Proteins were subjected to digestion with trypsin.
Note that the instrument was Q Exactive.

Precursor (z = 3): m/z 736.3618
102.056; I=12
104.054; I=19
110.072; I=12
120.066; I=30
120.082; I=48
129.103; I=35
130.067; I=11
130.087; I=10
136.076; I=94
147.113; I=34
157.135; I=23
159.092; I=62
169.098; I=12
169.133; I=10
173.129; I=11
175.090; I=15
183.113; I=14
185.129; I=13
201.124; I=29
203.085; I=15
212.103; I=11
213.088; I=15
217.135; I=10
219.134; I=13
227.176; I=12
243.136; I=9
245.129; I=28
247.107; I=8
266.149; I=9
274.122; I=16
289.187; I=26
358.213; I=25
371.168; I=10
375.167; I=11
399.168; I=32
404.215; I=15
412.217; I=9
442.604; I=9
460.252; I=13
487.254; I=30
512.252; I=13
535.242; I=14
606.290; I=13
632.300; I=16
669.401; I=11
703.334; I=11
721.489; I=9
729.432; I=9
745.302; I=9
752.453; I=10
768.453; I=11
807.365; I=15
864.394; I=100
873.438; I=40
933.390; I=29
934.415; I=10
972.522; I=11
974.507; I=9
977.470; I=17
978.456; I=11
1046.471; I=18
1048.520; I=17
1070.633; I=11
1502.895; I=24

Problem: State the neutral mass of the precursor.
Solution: First m/z − 1.00728, then × 3: 2206.064 Da.

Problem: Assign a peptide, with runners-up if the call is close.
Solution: MAAFNPDWIIALGGGSAMDAAK, probability 99%

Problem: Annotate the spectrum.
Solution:
Imm-M	104.054
Imm-F	120.082
y1-H2O	129.103
y1-NH3	130.087
y1	147.113
internal IA-CO	157.135
Imm-W	159.092
a2	175.090
internal IA	185.129
y2-NH3	201.124
b2	203.085
internal NP	212.103
internal PD	213.088
internal II	227.176
b3	274.122
y3	289.187
internal PDW	399.168
y4	404.215
internal PDWI	512.252
b5	535.242
y6	606.290
y9	807.365
y10	864.394
b8	933.390
y11	977.470
b9	1046.471
y12	1048.520

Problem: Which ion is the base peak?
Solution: Ion: y10. m/z: 864.394. Corresponds to the last 10 residues (GGGSAMDAAK), charge 1+.

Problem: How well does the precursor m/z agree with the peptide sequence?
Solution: The calculated m/z is 736.3590, so the error is +3.8 ppm.